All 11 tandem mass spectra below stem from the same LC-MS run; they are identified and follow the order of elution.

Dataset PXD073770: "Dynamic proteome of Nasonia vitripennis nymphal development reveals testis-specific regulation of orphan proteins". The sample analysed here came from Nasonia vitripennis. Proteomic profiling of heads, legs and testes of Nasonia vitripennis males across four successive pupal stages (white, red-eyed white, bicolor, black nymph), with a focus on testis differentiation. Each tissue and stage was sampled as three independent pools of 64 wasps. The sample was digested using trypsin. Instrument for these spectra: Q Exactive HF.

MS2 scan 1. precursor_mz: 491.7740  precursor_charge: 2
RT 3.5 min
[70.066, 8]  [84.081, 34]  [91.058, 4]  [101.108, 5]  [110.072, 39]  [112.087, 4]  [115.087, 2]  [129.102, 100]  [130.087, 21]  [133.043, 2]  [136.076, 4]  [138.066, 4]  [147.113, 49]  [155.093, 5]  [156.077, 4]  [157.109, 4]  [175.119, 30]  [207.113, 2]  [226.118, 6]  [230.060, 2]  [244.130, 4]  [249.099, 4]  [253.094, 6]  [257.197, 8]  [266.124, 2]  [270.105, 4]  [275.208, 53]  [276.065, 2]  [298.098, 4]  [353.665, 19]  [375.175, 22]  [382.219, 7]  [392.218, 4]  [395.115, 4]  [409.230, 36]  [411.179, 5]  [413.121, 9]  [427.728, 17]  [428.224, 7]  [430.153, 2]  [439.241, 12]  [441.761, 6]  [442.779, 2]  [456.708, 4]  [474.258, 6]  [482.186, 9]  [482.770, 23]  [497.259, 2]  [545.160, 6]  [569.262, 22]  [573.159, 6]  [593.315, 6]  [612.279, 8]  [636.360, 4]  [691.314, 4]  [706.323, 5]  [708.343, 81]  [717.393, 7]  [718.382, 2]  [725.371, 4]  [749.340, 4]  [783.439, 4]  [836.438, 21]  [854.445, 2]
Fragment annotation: 147.11 = y1 +K | 275.21 = y2 +K | 382.22 = b4 | 439.24 = b5 +G | 593.32 = b7 +PG | 708.34 = b8 +D | 836.44 = b9 +K | 129.10 = y1-H2O | 130.09 = y1-NH3 | 257.20 = y2-H2O | 691.31 = b8-NH3 | 482.77 = parent-H2O 2+ | 226.12 = int. GPA | 70.07 = immonium P | 84.08 = immonium K-NH3 | 101.11 = immonium K | 112.09 = immonium R-NH3
Suggested sequence: RGPAGPGDKK - firm
Calculated monoisotopic mass: 981.5356 Da | Observed mass: 981.533 Da

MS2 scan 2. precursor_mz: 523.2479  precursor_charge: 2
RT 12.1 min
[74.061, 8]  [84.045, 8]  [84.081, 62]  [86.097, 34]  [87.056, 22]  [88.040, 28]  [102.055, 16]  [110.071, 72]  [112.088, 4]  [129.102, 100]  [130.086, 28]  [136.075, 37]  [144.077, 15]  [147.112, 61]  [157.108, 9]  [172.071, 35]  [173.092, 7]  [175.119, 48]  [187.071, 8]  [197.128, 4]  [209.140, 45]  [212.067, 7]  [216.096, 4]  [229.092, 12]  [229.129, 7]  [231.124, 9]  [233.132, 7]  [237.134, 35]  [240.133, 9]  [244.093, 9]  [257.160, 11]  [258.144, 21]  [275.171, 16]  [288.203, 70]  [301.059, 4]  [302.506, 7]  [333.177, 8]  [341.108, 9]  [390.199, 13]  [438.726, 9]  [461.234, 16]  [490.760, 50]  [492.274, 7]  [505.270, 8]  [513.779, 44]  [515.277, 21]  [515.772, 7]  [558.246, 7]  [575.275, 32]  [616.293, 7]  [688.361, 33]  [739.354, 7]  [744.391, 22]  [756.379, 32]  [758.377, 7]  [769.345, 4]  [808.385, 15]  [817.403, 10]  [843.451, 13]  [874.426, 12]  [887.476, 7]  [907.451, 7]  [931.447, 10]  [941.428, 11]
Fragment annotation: 147.11 = y1 +K | 275.17 = y2 +Q | 390.20 = y3 +D | 461.23 = y4 +A | 575.28 = y5 +N | 688.36 = y6 +L | 817.40 = y7 +E | 874.43 = y8 +G | 931.45 = y9 +G | 172.07 = b2 +NG | 229.09 = b3 +G | 129.10 = y1-H2O | 130.09 = y1-NH3 | 257.16 = y2-H2O | 258.14 = y2-NH3 | 558.25 = y5-NH3 | 212.07 = b3-NH3 | 341.11 = b4-NH3 | 87.06 = a1 | 144.08 = a2 | 244.09 = int. GGE | 84.05 = immonium E-H2O | 84.08 = immonium K-NH3 | 86.10 = immonium L/I | 88.04 = immonium D | 102.06 = immonium E
Suggested sequence: NGGELNADQK - firm
Calculated monoisotopic mass: 1044.4836 Da | Observed mass: 1044.481 Da

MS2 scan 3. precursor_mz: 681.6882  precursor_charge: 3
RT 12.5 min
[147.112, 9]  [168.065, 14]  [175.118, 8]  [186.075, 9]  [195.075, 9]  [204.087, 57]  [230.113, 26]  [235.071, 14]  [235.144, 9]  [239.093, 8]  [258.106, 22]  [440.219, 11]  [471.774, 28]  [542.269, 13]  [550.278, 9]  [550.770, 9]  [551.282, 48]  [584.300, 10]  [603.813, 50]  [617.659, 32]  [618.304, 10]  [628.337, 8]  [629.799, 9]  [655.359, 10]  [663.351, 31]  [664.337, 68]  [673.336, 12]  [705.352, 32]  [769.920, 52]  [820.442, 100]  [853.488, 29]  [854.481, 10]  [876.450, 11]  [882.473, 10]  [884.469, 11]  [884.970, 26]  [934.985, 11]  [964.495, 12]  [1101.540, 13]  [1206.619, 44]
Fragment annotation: 175.12 = y1 +R | 628.34 = y5 | 853.49 = y7 +PK | 655.36 = y11 2+ | 769.92 = y13 2+ +TQ | 820.44 = y14 2+ +T | 884.47 = y15 2+ +Q | 934.99 = b17 2+ | 258.11 = b3-H2O
Suggested sequence: SSTQTTQAQEKPKEVPQR - good
Calculated monoisotopic mass: 2042.0392 Da | Observed mass: 2042.043 Da

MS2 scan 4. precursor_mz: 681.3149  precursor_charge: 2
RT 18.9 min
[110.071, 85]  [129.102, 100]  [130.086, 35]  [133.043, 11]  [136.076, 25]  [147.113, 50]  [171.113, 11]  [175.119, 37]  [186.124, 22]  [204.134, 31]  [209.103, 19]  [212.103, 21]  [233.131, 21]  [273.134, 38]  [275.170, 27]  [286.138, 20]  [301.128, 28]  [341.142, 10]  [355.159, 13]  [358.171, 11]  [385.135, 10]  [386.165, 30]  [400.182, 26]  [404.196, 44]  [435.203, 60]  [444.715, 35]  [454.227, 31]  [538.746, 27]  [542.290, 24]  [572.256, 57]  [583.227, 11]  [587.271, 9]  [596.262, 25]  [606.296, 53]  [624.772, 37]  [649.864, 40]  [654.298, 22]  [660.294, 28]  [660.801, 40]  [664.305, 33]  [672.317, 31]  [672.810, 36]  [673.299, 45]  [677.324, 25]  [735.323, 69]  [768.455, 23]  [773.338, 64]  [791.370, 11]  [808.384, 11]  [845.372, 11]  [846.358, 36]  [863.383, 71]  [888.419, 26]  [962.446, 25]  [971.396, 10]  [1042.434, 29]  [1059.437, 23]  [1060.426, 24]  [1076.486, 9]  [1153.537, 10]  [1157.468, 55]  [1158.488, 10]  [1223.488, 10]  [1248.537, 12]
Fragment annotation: 147.11 = y1 +K | 204.13 = y2 +G | 275.17 = y3 +A | 435.20 = y4 +C(+57.02) | 572.26 = y5 +H | 735.32 = y6 +Y | 863.38 = y7 +Q | 962.45 = y8 +V | 1076.49 = y9 +N | 538.75 = y9 2+ | 596.26 = y10 2+ +D | 1248.54 = y11 +G | 624.77 = y11 2+ | 171.11 = b2 +IG | 286.14 = b3 +D | 400.18 = b4 +N | 1158.49 = b10 | 129.10 = y1-H2O | 130.09 = y1-NH3 | 186.12 = y2-H2O | 846.36 = y7-NH3 | 773.34 = b7-NH3 | 672.32 = parent-H2O 2+ | 672.81 = parent-NH3 2+ | 273.13 = int. YH-CO | 301.13 = int. YH | 386.17 = int. GDNV | 110.07 = immonium H | 133.04 = immonium C(cam) | 136.08 = immonium Y
Suggested sequence: IGDNVQYHC(+57.02)AGK - firm
Calculated monoisotopic mass: 1360.6194 Da | Observed mass: 1360.615 Da
Likely co-fragmented peptide: ADSVREDPGDDPNAPSM(+15.99)GAK, charge 3, m/z 682.30; its peaks: 677.32 = y7 | 791.37 = y8 | 888.42 = y9 | 1042.43 = b10 | 1157.47 = b11

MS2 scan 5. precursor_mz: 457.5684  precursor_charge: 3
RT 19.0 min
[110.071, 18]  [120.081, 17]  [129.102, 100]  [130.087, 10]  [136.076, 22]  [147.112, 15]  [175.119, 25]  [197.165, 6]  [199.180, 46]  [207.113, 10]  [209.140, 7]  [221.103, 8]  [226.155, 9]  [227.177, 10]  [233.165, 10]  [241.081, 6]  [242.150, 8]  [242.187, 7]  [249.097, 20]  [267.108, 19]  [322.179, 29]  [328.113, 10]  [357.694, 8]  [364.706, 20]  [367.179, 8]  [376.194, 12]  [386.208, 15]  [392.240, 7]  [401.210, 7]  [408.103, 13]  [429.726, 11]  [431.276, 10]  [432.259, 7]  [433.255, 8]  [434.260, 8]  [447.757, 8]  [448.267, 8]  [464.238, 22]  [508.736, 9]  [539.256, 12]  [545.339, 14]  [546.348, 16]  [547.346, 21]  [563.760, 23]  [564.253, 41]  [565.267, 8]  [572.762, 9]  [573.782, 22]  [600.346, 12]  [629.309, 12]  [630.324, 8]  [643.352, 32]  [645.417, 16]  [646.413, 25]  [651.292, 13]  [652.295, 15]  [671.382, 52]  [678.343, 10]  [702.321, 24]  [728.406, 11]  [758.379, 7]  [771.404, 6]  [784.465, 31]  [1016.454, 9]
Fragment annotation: 175.12 = y1 +R | 431.28 = y3 +KQ | 643.35 = y5 +PD | 322.18 = y5 2+ | 758.38 = y6 +D | 1016.45 = y8 +EE | 508.74 = y8 2+ | 572.76 = y9 2+ +Q | 629.31 = y10 2+ +L | 227.18 = b2 +IL | 563.76 = y9-H2O 2+ | 564.25 = y9-NH3 2+ | 199.18 = a2 | 328.11 = int. DPD
Suggested sequence: ILQEEDPDKQR - firm
Calculated monoisotopic mass: 1369.6838 Da | Observed mass: 1369.683 Da

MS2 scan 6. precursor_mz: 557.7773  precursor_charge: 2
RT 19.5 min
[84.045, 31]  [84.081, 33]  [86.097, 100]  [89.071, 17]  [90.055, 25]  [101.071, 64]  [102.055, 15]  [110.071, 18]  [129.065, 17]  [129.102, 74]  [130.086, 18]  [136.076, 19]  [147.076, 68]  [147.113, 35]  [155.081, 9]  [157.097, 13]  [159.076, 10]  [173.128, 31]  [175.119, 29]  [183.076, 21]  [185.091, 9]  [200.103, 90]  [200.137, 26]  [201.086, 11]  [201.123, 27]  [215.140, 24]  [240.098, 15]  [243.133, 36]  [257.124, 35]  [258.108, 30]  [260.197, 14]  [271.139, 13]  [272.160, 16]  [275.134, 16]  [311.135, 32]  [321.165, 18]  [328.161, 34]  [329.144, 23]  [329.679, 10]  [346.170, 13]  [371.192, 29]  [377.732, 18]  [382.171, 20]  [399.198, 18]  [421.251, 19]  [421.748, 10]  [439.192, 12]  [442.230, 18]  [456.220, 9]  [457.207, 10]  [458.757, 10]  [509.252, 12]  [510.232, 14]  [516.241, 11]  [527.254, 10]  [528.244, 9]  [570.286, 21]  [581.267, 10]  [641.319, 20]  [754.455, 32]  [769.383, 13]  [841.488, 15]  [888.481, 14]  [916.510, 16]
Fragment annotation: 90.06 = y1 +A | 147.08 = y2 +G | 275.13 = y3 +Q | 346.17 = y4 +A | 243.13 = b2 +IE | 371.19 = b3 +Q | 442.23 = b4 +A | 570.29 = b5 +Q | 641.32 = b6 +A | 769.38 = b7 +Q | 129.07 = y2-H2O | 257.12 = y3-H2O | 258.11 = y3-NH3 | 328.16 = y4-H2O | 329.14 = y4-NH3 | 457.21 = y5-NH3 | 528.24 = y6-NH3 | 215.14 = a2 | 271.14 = int. AQA | 399.20 = int. QAQA | 84.05 = immonium E-H2O | 86.10 = immonium L/I | 101.07 = immonium Q | 102.06 = immonium E
Suggested sequence: IEQAQAQAQGA - firm
Calculated monoisotopic mass: 1113.5415 Da | Observed mass: 1113.540 Da

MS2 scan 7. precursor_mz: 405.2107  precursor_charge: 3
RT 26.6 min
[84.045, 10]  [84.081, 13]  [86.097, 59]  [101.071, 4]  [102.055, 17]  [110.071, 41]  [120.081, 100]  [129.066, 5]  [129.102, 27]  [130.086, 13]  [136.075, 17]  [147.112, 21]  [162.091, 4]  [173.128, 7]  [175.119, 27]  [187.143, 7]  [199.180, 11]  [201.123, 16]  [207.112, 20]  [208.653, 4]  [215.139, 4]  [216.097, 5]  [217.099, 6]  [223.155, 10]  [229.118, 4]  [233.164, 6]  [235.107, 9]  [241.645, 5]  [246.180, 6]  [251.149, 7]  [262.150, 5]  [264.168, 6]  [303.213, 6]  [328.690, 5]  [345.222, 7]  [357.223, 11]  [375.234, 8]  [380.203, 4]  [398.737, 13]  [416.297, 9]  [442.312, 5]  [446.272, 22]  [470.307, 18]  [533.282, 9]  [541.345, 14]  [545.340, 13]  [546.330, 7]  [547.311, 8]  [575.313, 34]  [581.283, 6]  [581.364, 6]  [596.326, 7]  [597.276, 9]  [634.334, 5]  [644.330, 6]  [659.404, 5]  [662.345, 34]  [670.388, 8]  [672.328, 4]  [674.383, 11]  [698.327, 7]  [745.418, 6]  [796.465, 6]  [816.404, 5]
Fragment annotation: 175.12 = y1 +R | 345.22 = y3 +AV | 241.65 = y4 2+ +H | 596.33 = y6 +GG | 380.20 = y7 2+ +Y | 816.40 = y8 +G | 251.15 = b2 +HL | 223.16 = a2 | 86.10 = immonium L/I | 110.07 = immonium H | 120.08 = immonium F | 136.08 = immonium Y
Suggested sequence: HLFGYGGHAVR - firm
Calculated monoisotopic mass: 1212.6152 Da | Observed mass: 1212.610 Da
Likely co-fragmented peptide: RVTLAEELKR, charge 3, m/z 405.58; its peaks: 303.21 = y2 | 357.22 = b3 | 416.30 = y3 | 470.31 = b4 | 541.35 = b5 | 545.34 = y4 | 670.39 = b6 | 674.38 = y5 | 745.42 = y6

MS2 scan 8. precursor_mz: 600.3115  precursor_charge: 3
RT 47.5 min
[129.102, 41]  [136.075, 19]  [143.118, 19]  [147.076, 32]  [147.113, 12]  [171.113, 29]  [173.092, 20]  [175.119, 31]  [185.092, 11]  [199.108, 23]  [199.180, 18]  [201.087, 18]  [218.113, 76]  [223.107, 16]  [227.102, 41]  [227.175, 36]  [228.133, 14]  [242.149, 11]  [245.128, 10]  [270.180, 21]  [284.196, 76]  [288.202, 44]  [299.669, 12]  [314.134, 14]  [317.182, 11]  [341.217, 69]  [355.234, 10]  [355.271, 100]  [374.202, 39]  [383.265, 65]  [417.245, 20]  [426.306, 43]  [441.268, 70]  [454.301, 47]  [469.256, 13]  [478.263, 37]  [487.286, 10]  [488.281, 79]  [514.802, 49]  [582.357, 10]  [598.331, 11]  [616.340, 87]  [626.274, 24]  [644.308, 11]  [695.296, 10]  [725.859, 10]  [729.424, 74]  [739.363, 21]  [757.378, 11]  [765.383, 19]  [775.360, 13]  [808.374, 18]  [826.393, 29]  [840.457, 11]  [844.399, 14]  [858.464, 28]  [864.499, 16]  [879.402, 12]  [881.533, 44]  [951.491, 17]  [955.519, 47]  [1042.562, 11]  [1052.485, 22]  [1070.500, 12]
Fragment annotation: 175.12 = y1 +R | 288.20 = y2 +I | 417.25 = y3 +E | 488.28 = y4 +A | 616.34 = y5 +Q | 729.42 = y6 +L | 858.46 = y7 +E | 955.52 = y8 +P | 478.26 = y8 2+ | 201.09 = b2 +EA | 757.38 = b7 | 844.40 = b8 +S | 1070.50 = b10 +PE | 598.33 = y5-H2O | 299.67 = y5-H2O 2+ | 840.46 = y7-H2O | 469.26 = y8-H2O 2+ | 626.27 = b6-H2O | 314.13 = b6-NH3 2+ | 739.36 = b7-H2O | 826.39 = b8-H2O | 1052.49 = b10-H2O | 173.09 = a2
Suggested sequence: EAADKEISPELQAEIR - firm
Calculated monoisotopic mass: 1797.9109 Da | Observed mass: 1797.913 Da

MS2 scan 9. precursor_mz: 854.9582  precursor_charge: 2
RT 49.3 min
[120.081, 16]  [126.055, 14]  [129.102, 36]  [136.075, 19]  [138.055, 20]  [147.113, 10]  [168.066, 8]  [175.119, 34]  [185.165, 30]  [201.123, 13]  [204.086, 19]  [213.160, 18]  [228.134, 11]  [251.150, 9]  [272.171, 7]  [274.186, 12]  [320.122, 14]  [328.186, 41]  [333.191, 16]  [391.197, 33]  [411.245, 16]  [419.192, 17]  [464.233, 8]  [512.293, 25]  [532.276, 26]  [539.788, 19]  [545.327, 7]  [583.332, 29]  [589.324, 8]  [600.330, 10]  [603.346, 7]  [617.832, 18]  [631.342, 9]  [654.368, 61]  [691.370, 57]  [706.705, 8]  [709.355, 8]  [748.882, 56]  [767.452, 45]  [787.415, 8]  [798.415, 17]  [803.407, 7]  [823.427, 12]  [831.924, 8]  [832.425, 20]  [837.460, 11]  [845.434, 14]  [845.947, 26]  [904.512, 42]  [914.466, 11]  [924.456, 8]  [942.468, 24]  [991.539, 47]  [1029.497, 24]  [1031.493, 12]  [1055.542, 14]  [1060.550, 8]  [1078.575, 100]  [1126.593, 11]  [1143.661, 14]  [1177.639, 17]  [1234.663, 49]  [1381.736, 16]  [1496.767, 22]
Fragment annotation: 175.12 = y1 +R | 274.19 = y2 +V | 411.25 = y3 +H | 512.29 = y4 +T | 583.33 = y5 +A | 654.37 = y6 +A | 767.45 = y7 +L | 904.51 = y8 +H | 991.54 = y9 +S | 1078.58 = y10 +S | 539.79 = y10 2+ | 1177.64 = y11 +V | 589.32 = y11 2+ | 1234.66 = y12 +G | 617.83 = y12 2+ | 1381.74 = y13 +F | 691.37 = y13 2+ | 1496.77 = y14 +D | 748.88 = y14 2+ | 798.42 = y15 2+ +V | 213.16 = b2 +LV | 328.19 = b3 +D | 532.28 = b5 +FG | 631.34 = b6 +V | 942.47 = b9 +SSH | 1055.54 = b10 +L | 1126.59 = b11 +A | 1060.55 = y10-H2O | 924.46 = b9-H2O | 709.36 = b14-H2O 2+ | 185.17 = a2 | 603.35 = a6 | 914.47 = a9 | 845.95 = parent-H2O 2+ | 251.15 = int. HL | 320.12 = int. DFG | 391.20 = int. FGVS | 419.19 = int. VDFG | 120.08 = immonium F
Suggested sequence: LVDFGVSSHLAATHVR - firm
Calculated monoisotopic mass: 1707.9057 Da | Observed mass: 1707.902 Da

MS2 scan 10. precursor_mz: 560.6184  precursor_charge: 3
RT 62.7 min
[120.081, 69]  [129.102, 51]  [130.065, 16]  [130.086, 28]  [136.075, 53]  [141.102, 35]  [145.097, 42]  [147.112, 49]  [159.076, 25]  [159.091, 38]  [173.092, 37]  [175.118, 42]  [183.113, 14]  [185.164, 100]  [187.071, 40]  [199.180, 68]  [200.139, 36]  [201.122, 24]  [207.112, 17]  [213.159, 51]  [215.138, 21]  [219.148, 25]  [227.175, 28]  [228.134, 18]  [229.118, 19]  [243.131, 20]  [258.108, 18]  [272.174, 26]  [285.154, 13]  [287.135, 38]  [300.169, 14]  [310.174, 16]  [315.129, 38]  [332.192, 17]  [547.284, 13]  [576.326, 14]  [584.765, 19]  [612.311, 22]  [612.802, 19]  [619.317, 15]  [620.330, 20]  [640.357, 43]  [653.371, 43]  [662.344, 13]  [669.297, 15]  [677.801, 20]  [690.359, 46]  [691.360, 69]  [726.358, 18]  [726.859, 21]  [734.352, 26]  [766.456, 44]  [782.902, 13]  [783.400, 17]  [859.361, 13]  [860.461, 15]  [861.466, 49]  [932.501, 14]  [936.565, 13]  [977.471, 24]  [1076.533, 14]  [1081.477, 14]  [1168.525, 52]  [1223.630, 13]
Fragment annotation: 147.11 = y1 +K | 310.17 = y2 +Y | 1081.48 = y9 | 1168.53 = y10 +S | 584.77 = y10 2+ | 677.80 = y11 2+ +W | 734.35 = y12 2+ +L | 213.16 = b2 +VI | 129.10 = y1-H2O | 130.09 = y1-NH3 | 285.15 = y4-NH3 2+ | 669.30 = y11-NH3 2+ | 185.16 = a2 | 136.08 = immonium Y | 159.09 = immonium W
Suggested sequence: VILWSDEGHGYLYK - good
Calculated monoisotopic mass: 1678.8355 Da | Observed mass: 1678.833 Da

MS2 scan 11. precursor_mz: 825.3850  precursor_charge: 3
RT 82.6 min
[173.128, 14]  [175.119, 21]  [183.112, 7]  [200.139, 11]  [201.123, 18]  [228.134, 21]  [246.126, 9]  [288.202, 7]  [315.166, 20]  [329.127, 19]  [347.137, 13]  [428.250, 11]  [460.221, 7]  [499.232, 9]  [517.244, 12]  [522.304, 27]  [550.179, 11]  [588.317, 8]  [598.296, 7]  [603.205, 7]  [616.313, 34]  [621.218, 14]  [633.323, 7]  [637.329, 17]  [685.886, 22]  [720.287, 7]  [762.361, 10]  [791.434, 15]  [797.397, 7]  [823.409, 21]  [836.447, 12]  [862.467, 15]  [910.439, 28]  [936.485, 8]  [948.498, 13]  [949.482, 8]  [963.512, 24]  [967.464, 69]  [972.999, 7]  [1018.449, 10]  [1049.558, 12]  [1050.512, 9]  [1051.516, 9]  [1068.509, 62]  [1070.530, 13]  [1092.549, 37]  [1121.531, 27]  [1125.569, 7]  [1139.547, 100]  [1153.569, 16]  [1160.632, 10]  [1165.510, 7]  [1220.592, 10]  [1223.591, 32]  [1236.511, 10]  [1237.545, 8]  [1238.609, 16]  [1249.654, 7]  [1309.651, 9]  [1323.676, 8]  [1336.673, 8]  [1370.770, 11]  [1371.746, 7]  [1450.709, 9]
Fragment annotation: 175.12 = y1 +R | 288.20 = y2 +L | 522.30 = y4 +SF | 637.33 = y5 +D | 823.41 = y6 +W | 910.44 = y7 +S | 967.46 = y8 +G | 1068.51 = y9 +T | 1139.55 = y10 +A | 1238.61 = y11 +V | 1309.65 = y12 +A | 347.14 = b3 +VSC(+57.02) | 460.22 = b4 +L | 517.24 = b5 +G | 616.31 = b6 +V | 1018.45 = b10 | 1236.51 = b12 +M(+15.99)A | 1121.53 = y10-H2O | 1220.59 = y11-H2O | 329.13 = b3-H2O | 499.23 = b5-H2O | 598.30 = b6-H2O | 588.32 = a6 | 173.13 = int. VT-CO | 183.11 = int. VT-H2O | 201.12 = int. VT
Suggested sequence: VSC(+57.02)LGVTEDGM(+15.99)AVATGSWDSFLR - firm
Calculated monoisotopic mass: 2473.1254 Da | Observed mass: 2473.133 Da